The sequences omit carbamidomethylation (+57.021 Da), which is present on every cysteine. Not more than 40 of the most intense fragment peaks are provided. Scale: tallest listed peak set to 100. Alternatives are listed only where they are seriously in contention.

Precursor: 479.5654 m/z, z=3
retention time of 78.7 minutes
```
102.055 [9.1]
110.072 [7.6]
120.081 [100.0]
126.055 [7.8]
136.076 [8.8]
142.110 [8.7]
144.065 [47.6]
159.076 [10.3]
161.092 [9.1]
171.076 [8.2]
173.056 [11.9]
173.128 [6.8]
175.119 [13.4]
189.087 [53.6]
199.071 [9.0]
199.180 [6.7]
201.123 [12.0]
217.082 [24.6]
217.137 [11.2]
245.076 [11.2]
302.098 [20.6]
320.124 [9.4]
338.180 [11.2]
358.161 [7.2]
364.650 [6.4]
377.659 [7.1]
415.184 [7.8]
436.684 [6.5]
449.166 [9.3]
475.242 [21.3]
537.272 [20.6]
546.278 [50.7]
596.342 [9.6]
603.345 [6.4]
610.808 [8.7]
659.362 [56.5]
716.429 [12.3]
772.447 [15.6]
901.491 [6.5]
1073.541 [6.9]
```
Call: DTFGDEILAHYR
Probability: 0.99
Not ruled out: none found
Modified residues: none
Formula: C64H93N17O21
Monoisotopic mass: 1435.6732 Da
Protein: Ribokinase (GL50803_0015297, A8B6Y7)
Position in protein: 71-82
Organism: Giardia intestinalis
Measured neutral mass: 1435.674 Da
Stretches of unproven order: D1-T2, G4-D5
Peaks accounted for: 102.055: Imm-E, 110.072: Imm-H, 120.081: Imm-F, 136.076: Imm-Y, 173.056: int GD, 175.119: y1, 189.087: a2, 199.071: b2-H2O, 217.082: b2, 245.076: int DE, 302.098: int GDE, 320.124: int FGD, 338.180: y2, 358.161: int DEI, 415.184: int GDEI, 449.166: int FGDE, 475.242: y3, 537.272: y9^2, 546.278: y4, 610.808: y10^2, 659.362: y5, 772.447: y6, 901.491: y7, 1073.541: y9

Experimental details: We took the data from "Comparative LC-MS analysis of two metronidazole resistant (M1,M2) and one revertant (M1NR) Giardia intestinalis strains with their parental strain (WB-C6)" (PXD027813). This sample is of Giardia lamblia ATCC 50803 origin. Experimental condition: material: trophozoite cells; medium: TYI-S-33; strain: WB-C6; genotype: parental, metronidazole sensitive. Enzyme: trypsin. The instrument in this experiment was Q Exactive Plus; ions were fragmented by HCD.